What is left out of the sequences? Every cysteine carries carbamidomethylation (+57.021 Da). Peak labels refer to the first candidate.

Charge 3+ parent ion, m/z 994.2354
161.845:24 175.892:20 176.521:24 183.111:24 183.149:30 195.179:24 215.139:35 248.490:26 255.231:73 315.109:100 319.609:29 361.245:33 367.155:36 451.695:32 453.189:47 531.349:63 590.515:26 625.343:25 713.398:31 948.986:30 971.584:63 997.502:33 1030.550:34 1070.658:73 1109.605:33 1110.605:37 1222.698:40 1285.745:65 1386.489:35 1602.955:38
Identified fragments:
361.245 → y3 +TLK
531.349 → y5 +GL
971.584 → y9
1070.658 → y10 +V
1285.745 → y12 +SQ
1109.605 → b9
1222.698 → b10 +L
215.139 → a2
1110.605 → b9+i
Call: ELPQLQRMLLSATLTSQVQQLAGLTLK
Conf.: strong, 90%
Alternatives: none in contention
Mods: none
Theoretical neutral mass: 2979.6791 Da
Error: +1.8 ppm
Share of listed intensity explained: 37%
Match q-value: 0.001
Residues the ladder does not order: E1-L9, S11-T15, S16-Q17, Q19-A22, G23-L24, T25-K27

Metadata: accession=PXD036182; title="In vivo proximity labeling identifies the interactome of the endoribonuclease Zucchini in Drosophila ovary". The sample comes from Drosophila melanogaster. The sample: material: ovary; extract: streptavidin-enriched biotinylated peptides. The proteins had been digested by trypsin. Instrument: Orbitrap Eclipse, HCD.